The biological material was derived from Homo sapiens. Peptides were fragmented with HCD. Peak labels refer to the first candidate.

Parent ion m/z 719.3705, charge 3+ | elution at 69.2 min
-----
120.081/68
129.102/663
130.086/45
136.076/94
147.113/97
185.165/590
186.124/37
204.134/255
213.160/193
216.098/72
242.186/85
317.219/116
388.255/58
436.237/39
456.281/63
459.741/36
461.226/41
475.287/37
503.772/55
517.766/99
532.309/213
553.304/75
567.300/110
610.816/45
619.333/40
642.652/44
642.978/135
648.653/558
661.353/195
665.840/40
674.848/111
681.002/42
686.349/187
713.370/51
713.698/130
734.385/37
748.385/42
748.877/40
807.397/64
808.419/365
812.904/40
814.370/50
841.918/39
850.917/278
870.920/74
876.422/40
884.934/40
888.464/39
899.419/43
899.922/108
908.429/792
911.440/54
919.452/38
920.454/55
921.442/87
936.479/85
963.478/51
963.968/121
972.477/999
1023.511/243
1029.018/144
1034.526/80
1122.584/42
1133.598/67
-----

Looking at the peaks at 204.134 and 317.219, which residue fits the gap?
They sit 113.085 apart, and that matches leucine or isoleucine (L/I) (residue mass 113.084).

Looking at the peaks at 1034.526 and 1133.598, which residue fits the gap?
It works out to 99.072, which fits valine (V) (residue mass 99.068).

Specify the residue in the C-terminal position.
K = lysine.

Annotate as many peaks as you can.
120.081: imm. F
129.102: y1-H2O
130.086: y1-NH3
136.076: imm. Y
147.113: y1
185.165: a2
186.124: y2-H2O
204.134: y2
213.160: b2
216.098: int SQ
242.186: int LK
317.219: y3
388.255: y4
436.237: b8^2
456.281: b4
459.741: y9-H2O^2
475.287: y5
517.766: b9^2
532.309: y6
567.300: b10^2
610.816: b11^2
648.653: y18^3
661.353: y7
665.840: b12-H2O^2
674.848: b12^2
686.349: y19^3
713.370: precursor-H2O^3
713.698: precursor-NH3^3
748.385: b13^2
807.397: y15^2
808.419: y8
812.904: b14^2
841.918: y16-H2O^2
850.917: y16^2
876.422: b16-NH3^2
884.934: b16^2
899.419: y17-H2O^2
899.922: y17-NH3^2
908.429: y17^2
911.440: b17-H2O^2
919.452: y9-NH3
920.454: b17^2
936.479: y9
963.478: y18-H2O^2
963.968: y18-NH3^2
972.477: y18^2
1023.511: y10
1029.018: y19^2
1034.526: b9
1122.584: y11
1133.598: b10

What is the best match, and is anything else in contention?
VLKDSGRDYVSQFEGSALGK
Confidence in the match: 99%
Close rivals: nothing close